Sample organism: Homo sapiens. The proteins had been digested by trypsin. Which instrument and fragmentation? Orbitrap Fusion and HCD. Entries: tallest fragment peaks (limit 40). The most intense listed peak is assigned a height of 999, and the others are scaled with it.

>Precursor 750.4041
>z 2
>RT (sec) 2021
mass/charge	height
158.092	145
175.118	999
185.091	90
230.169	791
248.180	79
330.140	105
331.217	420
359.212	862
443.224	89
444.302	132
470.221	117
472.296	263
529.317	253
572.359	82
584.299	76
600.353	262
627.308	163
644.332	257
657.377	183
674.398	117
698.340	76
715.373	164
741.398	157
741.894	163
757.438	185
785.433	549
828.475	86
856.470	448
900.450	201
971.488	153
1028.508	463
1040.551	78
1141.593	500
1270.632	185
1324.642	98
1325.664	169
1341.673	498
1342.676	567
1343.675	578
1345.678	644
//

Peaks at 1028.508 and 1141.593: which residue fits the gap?
The spacing of 113.085 matches leucine or isoleucine (L/I), whose residue mass is 113.084.

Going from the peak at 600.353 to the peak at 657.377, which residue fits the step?
Difference 57.024, in line with glycine (G) (residue mass 57.021).

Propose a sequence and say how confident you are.
(tmt)-ELGAGQAPSLGDR
Probability: 99%
Other candidates: nothing close

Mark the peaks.
- y1-NH3, 158.092
- y1, 175.118
- int. PS, 185.091
- tag ion, 230.169
- y3-NH3, 330.140
- a1, 331.217
- b1, 359.212
- y4-NH3, 443.224
- a2, 444.302
- int. PSLGD, 470.221
- b2, 472.296
- b3, 529.317
- a4, 572.359
- b4, 600.353
- y6-NH3, 627.308
- y6, 644.332
- b5, 657.377
- y7-NH3, 698.340
- y7, 715.373
- p-H2O++, 741.398
- p-NH3++, 741.894
- a6, 757.438
- b6, 785.433
- a7, 828.475
- b7, 856.470
- y9, 900.450
- y10, 971.488
- y11, 1028.508
- b9, 1040.551
- y12, 1141.593

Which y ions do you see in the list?
y1, y6, y7, y9, y10, y11 and y12.